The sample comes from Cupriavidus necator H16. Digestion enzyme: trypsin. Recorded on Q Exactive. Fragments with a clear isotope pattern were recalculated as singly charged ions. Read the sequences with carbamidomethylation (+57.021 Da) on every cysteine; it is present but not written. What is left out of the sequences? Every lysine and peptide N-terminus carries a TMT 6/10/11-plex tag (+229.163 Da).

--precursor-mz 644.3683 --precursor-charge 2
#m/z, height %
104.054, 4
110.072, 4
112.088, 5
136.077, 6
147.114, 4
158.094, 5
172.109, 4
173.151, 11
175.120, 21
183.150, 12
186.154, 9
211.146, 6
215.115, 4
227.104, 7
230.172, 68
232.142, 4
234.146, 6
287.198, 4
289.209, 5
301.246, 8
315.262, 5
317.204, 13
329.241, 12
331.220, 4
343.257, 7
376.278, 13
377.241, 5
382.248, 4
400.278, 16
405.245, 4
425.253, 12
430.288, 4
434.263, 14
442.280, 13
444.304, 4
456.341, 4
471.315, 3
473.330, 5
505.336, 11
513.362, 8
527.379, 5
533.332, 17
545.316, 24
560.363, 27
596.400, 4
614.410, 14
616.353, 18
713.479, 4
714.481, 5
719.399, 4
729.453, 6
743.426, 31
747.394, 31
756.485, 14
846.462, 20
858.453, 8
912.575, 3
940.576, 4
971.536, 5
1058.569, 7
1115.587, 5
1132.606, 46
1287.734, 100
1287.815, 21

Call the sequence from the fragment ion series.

The precursor's neutral mass is 1286.722 Da, given m/z 644.3683 and charge 2+.

y series, read from the C-terminus, starting from water plus a proton (19.018):
y1 175.120: +156.102 = R
y2 232.142: +57.022 = G
y4 442.280: +210.138 = a gap (could be L/I + P, in either order)
y? 743.426: +301.146 = an open gap
y? 858.453: +115.027 = D
y? 971.536: +113.083 = L/I
Difference between MH+ and the last y ion: 316.19 = S with the terminal +229.16

b-ion series, N-terminus onward, starting at 1.007 (a proton):
b1 317.204: +316.197 = S with the terminal +229.16
b2 430.288: +113.084 = L/I
b3 545.316: +115.028 = D
b4 616.353: +71.037 = A
b5 747.394: +131.041 = M
b6 846.462: +99.068 = V

Result: SLDAMV[210.138]GR, incomplete where a mass is shown. Any L could be I.

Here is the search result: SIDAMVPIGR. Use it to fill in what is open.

Gap 210.138 -> PI (210.137)
Whole peptide: calculated 1286.722 Da, measured 1286.722.

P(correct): 0.99
Identified fragments: imm M = 104.054; imm R-NH3 = 112.088; y1-NH3 = 158.094; y1 = 175.120; y2-NH3 = 215.115; tag ion = 230.172; y2 = 232.142; a1 = 289.209; b1 = 317.204; y4-NH3 = 425.253; b2 = 430.288; y4 = 442.280; b3 = 545.316; b4 = 616.353; a5 = 719.399; y7 = 743.426; b5 = 747.394; b6 = 846.462; y8 = 858.453; y9 = 971.536; p = 1287.734